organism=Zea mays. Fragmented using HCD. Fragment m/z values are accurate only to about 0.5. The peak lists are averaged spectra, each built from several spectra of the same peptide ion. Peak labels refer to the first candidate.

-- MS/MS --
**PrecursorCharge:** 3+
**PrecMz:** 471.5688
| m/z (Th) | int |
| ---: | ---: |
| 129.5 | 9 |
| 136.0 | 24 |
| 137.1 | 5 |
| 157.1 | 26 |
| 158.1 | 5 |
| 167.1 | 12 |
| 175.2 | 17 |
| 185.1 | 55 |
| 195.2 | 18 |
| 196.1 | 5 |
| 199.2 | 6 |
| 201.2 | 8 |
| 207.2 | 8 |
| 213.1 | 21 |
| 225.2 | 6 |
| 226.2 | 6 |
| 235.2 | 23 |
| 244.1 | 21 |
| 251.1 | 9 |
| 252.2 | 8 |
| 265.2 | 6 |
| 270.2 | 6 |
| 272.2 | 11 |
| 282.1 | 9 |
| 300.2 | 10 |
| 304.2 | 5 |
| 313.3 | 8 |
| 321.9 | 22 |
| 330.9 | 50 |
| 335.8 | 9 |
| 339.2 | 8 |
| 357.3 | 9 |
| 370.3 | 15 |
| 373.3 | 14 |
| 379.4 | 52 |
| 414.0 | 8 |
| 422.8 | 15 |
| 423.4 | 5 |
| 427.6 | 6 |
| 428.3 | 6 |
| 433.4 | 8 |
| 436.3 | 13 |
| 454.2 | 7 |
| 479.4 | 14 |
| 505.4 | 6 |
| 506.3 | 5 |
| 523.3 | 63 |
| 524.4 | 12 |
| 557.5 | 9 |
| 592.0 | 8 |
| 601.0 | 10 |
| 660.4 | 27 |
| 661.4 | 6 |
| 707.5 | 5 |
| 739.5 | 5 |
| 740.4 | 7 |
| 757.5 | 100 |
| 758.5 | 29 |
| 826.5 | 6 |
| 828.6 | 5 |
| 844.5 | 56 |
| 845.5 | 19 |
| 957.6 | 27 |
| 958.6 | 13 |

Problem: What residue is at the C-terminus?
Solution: Arginine, i.e. R.

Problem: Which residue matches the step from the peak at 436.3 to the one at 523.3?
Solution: The two peaks differ by 87.0; this matches serine (S), residue mass 87.0.

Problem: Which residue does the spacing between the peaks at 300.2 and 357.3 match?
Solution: The interval measures 57.1 and matches glycine (G), residue mass 57.0.

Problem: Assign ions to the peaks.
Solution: 175.2: y1 | 436.3: y3 | 523.3: y4 | 660.4: y5 | 330.9: y5 2+ | 757.5: y6 | 379.4: y6 2+ | 844.5: y7 | 422.8: y7 2+ | 957.6: y8 | 479.4: y8 2+ | 557.5: y10 2+ | 601.0: y11 2+ | 213.1: b2 | 300.2: b3 | 357.3: b4 | 505.4: y4-H2O | 739.5: y6-H2O | 740.4: y6-NH3 | 370.3: y6-H2O 2+ | 826.5: y7-H2O | 414.0: y7-H2O 2+ | 592.0: y11-H2O 2+ | 195.2: b2-H2O | 339.2: b4-H2O | 185.1: a2 | 428.3: a5 | 272.2: a3 or y2-NH3 | 282.1: b3-H2O or y7 3+ | 524.4: y4 M+1 | 661.4: y5 M+1 | 758.5: y6 M+1 | 845.5: y7 M+1 | 958.6: y8 M+1

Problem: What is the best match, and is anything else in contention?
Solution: DPSGVLSPHSFNR
Conf.: 0.99
Next best: none